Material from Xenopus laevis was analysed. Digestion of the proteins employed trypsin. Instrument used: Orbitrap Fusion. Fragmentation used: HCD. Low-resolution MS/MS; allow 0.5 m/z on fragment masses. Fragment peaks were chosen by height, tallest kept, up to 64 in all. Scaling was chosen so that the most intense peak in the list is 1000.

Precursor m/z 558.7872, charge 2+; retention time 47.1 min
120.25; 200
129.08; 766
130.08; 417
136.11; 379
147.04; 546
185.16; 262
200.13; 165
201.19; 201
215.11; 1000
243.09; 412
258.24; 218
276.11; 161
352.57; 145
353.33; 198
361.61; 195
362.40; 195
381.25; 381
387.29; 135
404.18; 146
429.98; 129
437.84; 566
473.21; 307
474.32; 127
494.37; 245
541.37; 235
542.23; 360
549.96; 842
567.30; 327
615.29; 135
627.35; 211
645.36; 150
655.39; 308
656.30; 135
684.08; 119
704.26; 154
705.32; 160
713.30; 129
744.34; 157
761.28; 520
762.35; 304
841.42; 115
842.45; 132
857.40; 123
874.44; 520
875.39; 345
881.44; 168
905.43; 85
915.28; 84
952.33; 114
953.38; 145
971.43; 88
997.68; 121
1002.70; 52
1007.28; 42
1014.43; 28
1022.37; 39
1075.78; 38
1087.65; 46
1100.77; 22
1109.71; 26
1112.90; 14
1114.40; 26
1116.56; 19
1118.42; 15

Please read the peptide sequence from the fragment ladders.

The precursor at m/z 558.7872 with charge 2+ has a neutral mass of 1115.560 Da.

The y series is read from the C-terminus and starts from water plus a proton (19.018):
y1 147.04: +128.02 = K/Q
y2 276.11: +129.07 = E
y3 404.18: +128.07 = K/Q
y4 567.30: +163.12 = Y
y5 704.26: +136.96 = H
y6 761.28: +57.02 = G
y7 874.44: +113.16 = L/I
What is left from the last y ion to MH+: 242.13 = perhaps E + L/I, or K/Q + N (order unknown)

b-ion ladder, read starting at the N-terminus, from a single proton (1.007):
b2 243.09: +242.08 = perhaps E + L/I, or K/Q + N (order unknown)
b? 713.30: +470.21 = an unassigned stretch
b? 841.42: +128.12 = K/Q
From the last b ion to the whole peptide (MH+, less water): 257.14 = perhaps A + W, or E + K/Q, or R + T (order unknown)

Putting the steps together: [242.08]LGHY(K/Q)E(K/Q). This is not a full sequence. Each L may be isoleucine.

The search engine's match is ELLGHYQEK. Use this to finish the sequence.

Gap 242.08 -> EL (242.127)
The whole peptide comes to 1115.561 Da, against 1115.560 measured.

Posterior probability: 99%
Fragment assignments: a2 215.11, p-H2O^2 549.96, y1-H2O 129.08, y7^2 437.84, y1 147.04, y7 874.44, y6 761.28, b2 243.09, y6^2 381.25, imm Y 136.11, y7 M+1 875.39, y4 567.30, y6 M+1 762.35, y8^2 494.37, y2 276.11, y5 704.26, y3 404.18, y5^2 352.57, b8-NH3 953.38, b6 713.30, y7-NH3 857.40, b7 841.42, b8-H2O 952.33